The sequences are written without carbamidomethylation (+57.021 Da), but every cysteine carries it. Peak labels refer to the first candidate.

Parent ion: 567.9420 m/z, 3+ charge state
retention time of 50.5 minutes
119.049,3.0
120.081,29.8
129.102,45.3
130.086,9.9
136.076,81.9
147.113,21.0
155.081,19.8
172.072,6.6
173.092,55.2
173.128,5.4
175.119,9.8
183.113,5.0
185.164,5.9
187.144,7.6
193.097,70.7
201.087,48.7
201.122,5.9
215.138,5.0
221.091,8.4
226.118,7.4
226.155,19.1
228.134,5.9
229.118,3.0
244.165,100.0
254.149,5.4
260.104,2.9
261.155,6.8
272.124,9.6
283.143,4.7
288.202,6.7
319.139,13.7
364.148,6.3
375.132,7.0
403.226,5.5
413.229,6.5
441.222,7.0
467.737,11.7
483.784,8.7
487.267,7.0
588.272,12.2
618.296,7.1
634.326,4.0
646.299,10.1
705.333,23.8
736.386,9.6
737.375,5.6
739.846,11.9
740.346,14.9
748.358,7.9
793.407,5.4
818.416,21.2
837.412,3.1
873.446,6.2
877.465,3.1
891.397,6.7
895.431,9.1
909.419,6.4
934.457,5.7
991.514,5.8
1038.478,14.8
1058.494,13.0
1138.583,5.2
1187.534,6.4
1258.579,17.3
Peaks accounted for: y1+ +K = 147.113 | y2+ +P = 244.165 | y7+ = 877.465 | y8+ +N = 991.514 | y9+ +F = 1138.583 | b2+ +AE = 201.087 | b3+ +A = 272.124 | y1-H2O+ = 129.102 | y1-NH3+ = 130.086 | y2-H2O+ = 226.155 | a2+ = 173.092 | int AEY = 364.148 | imm. F = 120.081 | imm. Y = 136.076
Match: AEAEYFNNYLKDPK
Certainty: firm, 99%
Molecular formula: C78H112N18O25; Calculated monoisotopic mass: 1700.8046 Da; Mass error: -0.3 ppm; Explained intensity: 48%; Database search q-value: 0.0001; Neutral mass: 1700.804 Da

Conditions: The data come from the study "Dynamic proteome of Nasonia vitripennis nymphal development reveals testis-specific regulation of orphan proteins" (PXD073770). Species: Nasonia vitripennis. Protease used: trypsin. Which instrument? Q Exactive HF.